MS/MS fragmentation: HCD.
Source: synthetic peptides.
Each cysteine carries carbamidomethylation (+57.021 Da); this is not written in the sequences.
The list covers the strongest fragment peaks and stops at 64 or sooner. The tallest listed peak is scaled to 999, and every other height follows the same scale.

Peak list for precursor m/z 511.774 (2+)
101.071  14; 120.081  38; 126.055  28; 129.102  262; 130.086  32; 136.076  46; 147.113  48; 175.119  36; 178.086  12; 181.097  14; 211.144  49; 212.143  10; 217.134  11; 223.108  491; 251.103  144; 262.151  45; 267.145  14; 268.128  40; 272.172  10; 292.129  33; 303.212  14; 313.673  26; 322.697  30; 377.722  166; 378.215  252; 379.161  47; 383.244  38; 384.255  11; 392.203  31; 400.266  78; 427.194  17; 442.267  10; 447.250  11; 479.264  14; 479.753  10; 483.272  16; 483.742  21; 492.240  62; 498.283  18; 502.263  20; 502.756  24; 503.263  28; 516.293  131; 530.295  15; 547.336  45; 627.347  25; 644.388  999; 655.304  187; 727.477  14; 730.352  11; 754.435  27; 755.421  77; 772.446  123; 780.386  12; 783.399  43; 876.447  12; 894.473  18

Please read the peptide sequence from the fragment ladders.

The precursor ion (m/z 511.774, charge 2+) has a neutral mass of 1021.533 Da.

y-ion ladder, read starting at the C-terminus, from H2O plus a proton (19.018):
y1 147.113: +128.095 = K
y2 303.212: +156.099 = R
y3 400.266: +97.054 = P
y4 547.336: +147.070 = F
y5 644.388: +97.052 = P
y6 772.446: +128.058 = Q
From the final y ion to the whole peptide (MH+): 250.09 = possibly S + Y

Take a proton (1.007) as the start and read the b series from the N-terminus:
b2 251.103: +250.096 = possibly S + Y
b3 379.161: +128.058 = Q

Sequence with mass gaps: (250.096 Da)QPFPRK.

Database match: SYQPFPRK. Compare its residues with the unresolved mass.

Gap 250.096 -> SY (250.095)
Total: 1021.535 Da calculated, 1021.533 Da from the precursor.

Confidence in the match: very high
Matched peaks: 101.071 is imm. Q | 120.081 is imm. F | 129.102 is y1-H2O | 130.086 is y1-NH3 | 136.076 is imm. Y | 147.113 is y1 | 223.108 is a2 | 251.103 is b2 | 292.129 is int YQ | 303.212 is y2 | 322.697 is y5++ | 378.215 is y6-NH3++ | 379.161 is b3 | 383.244 is y3-NH3 | 400.266 is y3 | 498.283 is int PFPR | 503.263 is parent-NH3++ | 547.336 is y4 | 644.388 is y5 | 755.421 is y6-NH3 | 772.446 is y6